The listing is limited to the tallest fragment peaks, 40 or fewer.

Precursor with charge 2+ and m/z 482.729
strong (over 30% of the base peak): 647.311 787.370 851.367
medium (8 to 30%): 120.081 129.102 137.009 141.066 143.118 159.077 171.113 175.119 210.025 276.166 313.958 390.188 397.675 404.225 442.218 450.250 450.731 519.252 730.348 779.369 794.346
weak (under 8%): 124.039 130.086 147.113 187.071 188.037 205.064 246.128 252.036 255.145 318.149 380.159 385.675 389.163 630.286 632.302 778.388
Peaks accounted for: 175.119 y1, 276.166 y2, 404.225 y3, 519.252 y4, 647.311 y5, 794.346 y6, 397.675 y6^2+, 851.367 y7, 171.113 b2, 318.149 b3, 630.286 y5-NH3, 730.348 y6-CH4SO, 389.163 y6-NH3^2+, 787.370 y7-CH4SO, 143.118 a2, 450.731 precursor-CH4SO^2+, 205.064 int GM[Oxidation]
Candidate peptides:
#1 IGM[Oxidation]QDQTR 99%
Modified residues: oxidation on M3
Matched intensity: 69%
Cleavages seen: 7 of 7
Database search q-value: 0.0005
Precursor neutral mass: 963.443 Da
Residues the ladder does not order: none

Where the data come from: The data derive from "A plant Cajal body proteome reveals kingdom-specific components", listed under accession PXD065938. Sample: Nicotiana benthamiana. Sample conditions: material: leaf nuclear fractions and isolated Cajal bodies; extract: fluorescence-activated sorted nuclei and particles, crosslink reversed; method: label-free, Orbitrap Exploris 480, top20 HCD; pooled peak list. Protease used: trypsin. Note that fragments of known charge are reported as if singly charged.